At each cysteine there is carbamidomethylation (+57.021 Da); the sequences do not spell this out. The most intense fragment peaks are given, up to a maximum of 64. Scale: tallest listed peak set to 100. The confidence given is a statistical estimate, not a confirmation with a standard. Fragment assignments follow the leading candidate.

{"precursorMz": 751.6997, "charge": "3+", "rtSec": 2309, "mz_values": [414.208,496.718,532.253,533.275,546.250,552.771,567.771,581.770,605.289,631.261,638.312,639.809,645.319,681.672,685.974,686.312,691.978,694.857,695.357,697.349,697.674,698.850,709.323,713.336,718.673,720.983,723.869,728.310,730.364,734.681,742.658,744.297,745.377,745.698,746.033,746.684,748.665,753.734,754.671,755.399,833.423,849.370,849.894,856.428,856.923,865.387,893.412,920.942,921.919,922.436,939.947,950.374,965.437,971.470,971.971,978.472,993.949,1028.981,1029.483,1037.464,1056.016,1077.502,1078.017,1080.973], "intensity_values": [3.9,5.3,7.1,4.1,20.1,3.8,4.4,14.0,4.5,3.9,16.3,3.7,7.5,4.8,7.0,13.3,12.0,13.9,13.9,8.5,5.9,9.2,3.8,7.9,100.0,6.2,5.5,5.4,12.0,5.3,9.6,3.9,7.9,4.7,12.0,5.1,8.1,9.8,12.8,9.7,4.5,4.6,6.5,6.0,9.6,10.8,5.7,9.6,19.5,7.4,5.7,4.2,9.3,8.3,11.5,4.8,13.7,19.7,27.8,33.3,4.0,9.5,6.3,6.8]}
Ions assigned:
* 533.275 = y4
* 865.387 = y7
* 978.472 = y8
* 698.850 = y12++
* 755.399 = y13++
* 856.428 = y15++
* 920.942 = y16++
* 971.470 = y17++
* 1028.981 = y18++
* 1077.502 = y19++
* 718.673 = y19+++
* 744.297 = b7
* 546.250 = b10++
* 581.770 = b11++
* 638.312 = b12++
* 694.857 = b13++
* 730.364 = precursor-CH4SO+++
* 745.698 = precursor-H2O+++
* 746.033 = precursor-NH3+++
* 695.357 = b13++ M+1
* 856.923 = y15++ M+1
* 971.971 = y17++ M+1
* 1029.483 = y18++ M+1
Top candidate: VPDTESDLPHALLGM[Oxidation]QWAEK
Certainty: 0.99
Modifications: oxidation on M15
Molecular formula: C99H153N25O33S
Monoisotopic mass: 2252.0783 Da
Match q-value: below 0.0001
From protein: Ribonuclease Y (rny, A0A444VW74)
Protein positions: 372-391
Residues the ladder does not order: S6-D7, P9-H10, G14-Q16, W17-K20

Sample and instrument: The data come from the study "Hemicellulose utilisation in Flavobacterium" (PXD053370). Sample source (organism): Flavobacterium sp. F52. Sample conditions: strain: DSM2064 (UW101); material: whole cells; medium: minimal A medium with xyloglucan. The protease used was trypsin. For these measurements the instrument was Orbitrap Fusion.